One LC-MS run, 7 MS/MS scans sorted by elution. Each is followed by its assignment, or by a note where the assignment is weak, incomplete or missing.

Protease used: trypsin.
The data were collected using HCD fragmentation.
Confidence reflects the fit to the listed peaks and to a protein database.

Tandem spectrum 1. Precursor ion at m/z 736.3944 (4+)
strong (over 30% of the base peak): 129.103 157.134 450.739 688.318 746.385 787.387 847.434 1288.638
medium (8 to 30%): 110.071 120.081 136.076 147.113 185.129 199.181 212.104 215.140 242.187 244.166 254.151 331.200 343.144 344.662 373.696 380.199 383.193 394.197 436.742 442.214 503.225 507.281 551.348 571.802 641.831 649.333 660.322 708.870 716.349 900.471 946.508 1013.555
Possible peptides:
1. ALNDHHVLLEGTLLKPNMVTPGFNSPK	75%
Measured neutral mass: 2941.548 Da
Peak identities: 147.11 y1, 244.17 y2, 331.20 y3, 649.33 y6, 746.39 y7, 373.70 y7++, 847.43 y8, 946.51 y9, 1288.64 y12, 708.87 y13++, 185.13 b2, 688.32 b6, 344.66 b6++, 787.39 b7, 394.20 b7++, 900.47 b8, 450.74 b8++, 1013.56 b9, 507.28 b9++, 571.80 b10++, 129.10 y1-H2O, 641.83 b12-H2O++, 157.13 a2, 660.32 a6, 212.10 internal-PN, 215.14 internal-TL, 242.19 internal-LK, 343.14 internal-PNM, 442.21 internal-PNMV, 503.23 internal-PGFNS, 110.07 Imm-H, 120.08 Imm-F

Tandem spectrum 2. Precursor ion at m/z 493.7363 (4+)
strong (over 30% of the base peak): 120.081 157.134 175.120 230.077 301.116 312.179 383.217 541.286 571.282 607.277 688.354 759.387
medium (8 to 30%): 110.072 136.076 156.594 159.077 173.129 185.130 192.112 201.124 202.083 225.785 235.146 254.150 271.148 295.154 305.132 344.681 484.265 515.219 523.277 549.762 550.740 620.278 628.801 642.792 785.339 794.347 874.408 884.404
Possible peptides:
1. LASLADLYVNDAFGTAHR with a calcium ion in place of two protons (+37.947 Da); the site is not settled	90%
Measured neutral mass: 1970.916 Da
Peak identities: 175.12 y1, 312.18 y2, 156.59 y2++, 383.22 y3, 192.11 y3++, 484.27 y4, 541.29 y5, 271.15 y5++, 688.35 y6, 344.68 y6++, 759.39 y7, 874.41 y8, 794.35 y14++, 620.28 y17+++, 185.13 b2, 295.15 y2-NH3, 523.28 y5-H2O, 785.34 y14-H2O++, 254.15 b3-H2O, 157.13 a2, 159.08 internal-AS, 173.13 internal-SL-CO, 201.12 internal-SL, 202.08 internal-ND-CO, 230.08 internal-ND, 301.12 internal-NDA, 110.07 Imm-H, 120.08 Imm-F, 136.08 Imm-Y

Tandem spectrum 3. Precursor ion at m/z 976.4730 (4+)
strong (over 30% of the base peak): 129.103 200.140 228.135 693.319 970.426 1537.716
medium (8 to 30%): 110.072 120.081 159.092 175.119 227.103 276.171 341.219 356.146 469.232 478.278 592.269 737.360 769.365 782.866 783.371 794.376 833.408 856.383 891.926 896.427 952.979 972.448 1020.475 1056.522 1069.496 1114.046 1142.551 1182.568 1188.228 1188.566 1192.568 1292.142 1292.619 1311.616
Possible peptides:
1. NIIHGSDGPETAKDEINLWFKPEELVNYT[Formyl]SNSEK	40%
2. NIIHGSDGPETAKDEINLWFKPEELVNYTS[Formyl]NSEK	20%
3. NIIHGSDGPETAKDEINLWFKPEELVNYTSNS[Formyl]EK	20%
Positional isomers that this scan does not fully resolve.
Measured neutral mass: 3901.863 Da
Peak identities for the first candidate: 856.38 y7, 970.43 y8, 1069.50 y9, 1182.57 y10, 1311.62 y11, 1537.72 y13, 769.37 y13++, 833.41 y14++, 1056.52 y17++, 1142.55 y30+++, 1188.23 y31+++, 228.14 b2, 341.22 b3, 478.28 b4, 737.36 b7, 794.38 b8, 1020.48 b10, 1192.57 b12, 782.87 b15++, 896.43 b17++, 952.98 b18++, 129.10 y1-H2O, 200.14 a2, 227.10 internal-PE, 276.17 internal-FK, 356.15 internal-PEE, 469.23 internal-PEEL, 110.07 Imm-H, 120.08 Imm-F, 159.09 Imm-W, 783.37 b15++ iso1, 1188.57 y31+++ iso1

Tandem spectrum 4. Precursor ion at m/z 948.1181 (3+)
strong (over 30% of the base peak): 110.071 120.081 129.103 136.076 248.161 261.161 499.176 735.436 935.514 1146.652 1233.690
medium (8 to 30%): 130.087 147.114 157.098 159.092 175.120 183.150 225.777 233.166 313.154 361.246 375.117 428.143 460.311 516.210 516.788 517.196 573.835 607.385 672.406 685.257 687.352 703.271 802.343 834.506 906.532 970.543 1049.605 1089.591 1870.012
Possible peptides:
1. ASN[Deamidated]GDAWVESNGQQYSPSQVGAFVLTK selected as M+1	90%
Matched intensity: 72%; Measured neutral mass: 2841.332 Da (M+1 peak); Stretches of unproven order: A1-A6, E9-Y15, S18-Q19, G21-A22
Peak identities: 147.11 y1, 248.16 y2, 361.25 y3, 460.31 y4, 607.39 y5, 735.44 y7, 834.51 y8, 1049.61 y10, 1146.65 y11, 573.84 y11++, 1233.69 y12, 517.20 b6, 703.27 b7, 802.34 b8, 129.10 y1-H2O, 130.09 y1-NH3, 516.79 y10-NH3++, 428.14 b5-H2O, 499.18 b6-H2O, 685.26 b7-H2O, 157.10 internal-VG, 313.15 internal-PSQ, 375.12 internal-SN[Deamidated]GD, 120.08 Imm-F, 136.08 Imm-Y, 159.09 Imm-W

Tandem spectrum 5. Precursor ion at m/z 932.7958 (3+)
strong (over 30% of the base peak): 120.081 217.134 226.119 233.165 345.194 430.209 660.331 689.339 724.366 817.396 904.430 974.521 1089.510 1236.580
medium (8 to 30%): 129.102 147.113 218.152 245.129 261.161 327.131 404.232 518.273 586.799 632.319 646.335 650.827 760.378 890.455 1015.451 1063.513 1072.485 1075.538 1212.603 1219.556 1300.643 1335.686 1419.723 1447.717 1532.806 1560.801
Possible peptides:
1. SGP[Oxidation]YGQIFRPDNLVFGQSGAGNNWAK	20%
2. SGPYGQIFRP[Oxidation]DNLVFGQSGAGNNWAK	15%
Positional isomers that this scan does not fully resolve.
Measured neutral mass: 2795.366 Da
Peak identities for the first candidate: 147.11 y1, 218.15 y2, 404.23 y3, 518.27 y4, 632.32 y5, 689.34 y6, 760.38 y7, 817.40 y8, 904.43 y9, 1089.51 y11, 1236.58 y12, 1560.80 b14, 129.10 y1-H2O, 1015.45 y10-NH3, 1072.49 y11-NH3, 1219.56 y12-NH3, 233.17 internal-IF-CO, 261.16 internal-IF, 327.13 internal-PDN, 120.08 Imm-F

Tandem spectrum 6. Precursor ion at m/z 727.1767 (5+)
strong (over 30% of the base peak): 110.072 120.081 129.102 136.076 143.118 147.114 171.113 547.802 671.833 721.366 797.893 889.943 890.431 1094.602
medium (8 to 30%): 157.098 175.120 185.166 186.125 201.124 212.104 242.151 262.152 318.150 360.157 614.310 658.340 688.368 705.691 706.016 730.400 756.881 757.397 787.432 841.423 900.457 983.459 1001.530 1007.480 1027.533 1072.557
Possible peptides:
1. AIM[Oxidation]LADMAHISGLVAAGVIPSPFDYADVVTTTTHK selected as M+3	30%
2. AIMLADM[Oxidation]AHISGLVAAGVIPSPFDYADVVTTTTHK selected as M+3	30%
Positional isomers that this scan does not fully resolve.
Measured neutral mass: 3630.847 Da (M+3 peak)
Peak identities for the first candidate: 147.11 y1, 688.37 y6, 787.43 y7, 1001.53 y9, 1072.56 y10, 797.89 y14++, 841.42 y15++, 889.94 y16++, 129.10 y1-H2O, 242.15 internal-VAA, 360.16 internal-PFD, 110.07 Imm-H, 120.08 Imm-F, 136.08 Imm-Y

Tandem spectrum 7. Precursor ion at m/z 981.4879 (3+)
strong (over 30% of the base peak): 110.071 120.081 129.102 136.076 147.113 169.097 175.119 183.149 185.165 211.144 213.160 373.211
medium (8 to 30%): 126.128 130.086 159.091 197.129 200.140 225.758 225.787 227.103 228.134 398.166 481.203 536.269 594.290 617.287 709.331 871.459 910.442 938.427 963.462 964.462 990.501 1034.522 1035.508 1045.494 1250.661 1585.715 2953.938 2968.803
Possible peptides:
1. VIENANVIMATYEDPLLGDVQVYPEK with a sodium ion in place of a proton (+21.982 Da); the site is not settled	40%
Measured neutral mass: 2941.442 Da
Peak identities: 147.11 y1, 373.21 y3, 536.27 y4, 1034.52 y9, 1045.49 y18++, 213.16 b2, 1585.72 b14, 129.10 y1-H2O, 130.09 y1-NH3, 185.17 a2, 136.08 Imm-Y